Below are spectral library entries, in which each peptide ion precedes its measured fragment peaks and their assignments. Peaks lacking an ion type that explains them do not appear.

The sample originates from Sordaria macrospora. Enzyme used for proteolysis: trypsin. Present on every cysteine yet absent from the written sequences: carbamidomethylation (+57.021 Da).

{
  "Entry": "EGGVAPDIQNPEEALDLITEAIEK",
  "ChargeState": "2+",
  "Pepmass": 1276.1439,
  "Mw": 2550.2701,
  "peaks": [[213.09, 16, "PD internal"], [244.09, 5, "b3+"], [258.14, 6, "y2-H2O+"], [276.16, 8, "y2+"], [284.12, 6, "APD internal"], [315.17, 7, "a4+"], [325.15, 14, "b4-H2O+"], [326.17, 15, "PDI internal"], [343.16, 6, "b4+"], [386.20, 10, "a5+"], [389.24, 7, "y3+"], [396.19, 14, "b5-H2O+"], [414.20, 10, "b5+"], [454.23, 25, "PDIQ internal"], [460.28, 16, "y4+"], [568.27, 22, "PDIQN internal"], [589.32, 8, "y5+"], [608.27, 4, "b7-H2O+"], [690.36, 36, "y6+"], [711.36, 5, "a8+"], [721.35, 5, "b8-H2O+"], [739.37, 8, "b8+"], [803.45, 19, "y7+"], [867.42, 12, "b9+"], [916.53, 17, "y8+"], [964.44, 7, "b10-NH3+"], [981.47, 6, "b10+"], [1031.56, 21, "y9+"], [1144.65, 16, "y10+"], [1215.68, 21, "y11+"], [1570.83, 60, "y14+"], [1571.82, 100, "y14+ isotope"], [1684.85, 20, "y15+"], [1812.90, 4, "y16+"], [1926.01, 7, "y17+"], [2192.09, 4, "y20-NH3+"]]
}
How sure: 99%

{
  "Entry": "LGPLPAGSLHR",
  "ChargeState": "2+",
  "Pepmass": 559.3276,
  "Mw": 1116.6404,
  "peaks": [[86.10, 15, "imm. L/I"], [110.07, 2, "imm. H"], [127.09, 1, "GP-CO internal"], [141.10, 1, "PA-CO internal"], [155.08, 5, "GP internal"], [169.10, 2, "PA internal"], [171.11, 2, "b2+"], [175.12, 6, "y1+"], [183.15, 17, "PL-CO internal"], [211.14, 6, "PL internal"], [268.17, 22, "b3+"], [312.18, 2, "y2+"], [353.25, 14, "a4+"], [369.21, 17, "y7++"], [381.25, 2, "b4+"], [502.78, 2, "y10++"], [569.32, 6, "y5+"], [640.35, 7, "y6+"], [719.39, 2, "y7-H2O+"], [720.38, 3, "y7-NH3+"], [737.41, 100, "y7+"], [850.49, 5, "y8+"], [947.54, 3, "y9+"]]
}
How sure: 99%

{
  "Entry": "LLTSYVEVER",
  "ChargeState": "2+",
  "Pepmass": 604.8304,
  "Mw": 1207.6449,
  "peaks": [[86.10, 61, "imm. L/I"], [136.08, 9, "imm. Y"], [161.09, 2, "TS-CO internal"], [171.08, 2, "TS-H2O internal"], [175.12, 12, "y1+"], [187.14, 2, "LT-CO internal"], [189.09, 3, "TS internal"], [197.13, 7, "LT-H2O internal"], [199.18, 61, "a2+"], [215.14, 2, "LT internal"], [227.18, 29, "b2+"], [304.16, 2, "y2+"], [310.21, 3, "b3-H2O+"], [328.22, 4, "b3+"], [334.14, 5, "TSY-H2O internal"], [352.15, 1, "TSY internal"], [397.24, 1, "b4-H2O+"], [403.23, 8, "y3+"], [451.21, 1, "TSYV internal"], [532.27, 20, "y4+"], [539.28, 4, "y9-H2O++"], [595.82, 2, "parent-H2O++"], [631.34, 33, "y5+"], [794.40, 30, "y6+"], [881.43, 41, "y7+"], [964.47, 3, "y8-H2O+"], [982.48, 100, "y8+"], [1077.56, 2, "y9-H2O+"]]
}
How sure: 99%

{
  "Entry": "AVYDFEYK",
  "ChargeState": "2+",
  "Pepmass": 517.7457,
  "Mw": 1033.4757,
  "peaks": [[72.08, 30, "imm. V"], [84.08, 2, "imm. K-NH3"], [120.08, 8, "imm. F"], [129.10, 6, "y1-H2O+"], [130.09, 2, "y1-NH3+"], [136.08, 29, "imm. Y"], [143.12, 100, "a2+"], [147.11, 6, "y1+"], [171.11, 23, "b2+"], [235.11, 1, "DF-CO internal"], [251.10, 2, "YD-CO internal"], [263.10, 3, "DF internal"], [277.12, 7, "FE internal"], [279.10, 8, "YD internal"], [292.17, 3, "y2-H2O+"], [310.18, 24, "y2+"], [392.14, 4, "DFE internal"], [421.21, 6, "y3-H2O+"], [426.17, 6, "YDF internal"], [439.22, 3, "y3+"], [440.18, 1, "FEY internal"], [555.21, 10, "YDFE internal"], [586.29, 15, "y4+"], [701.31, 15, "y5+"], [864.38, 34, "y6+"]]
}
How sure: 99%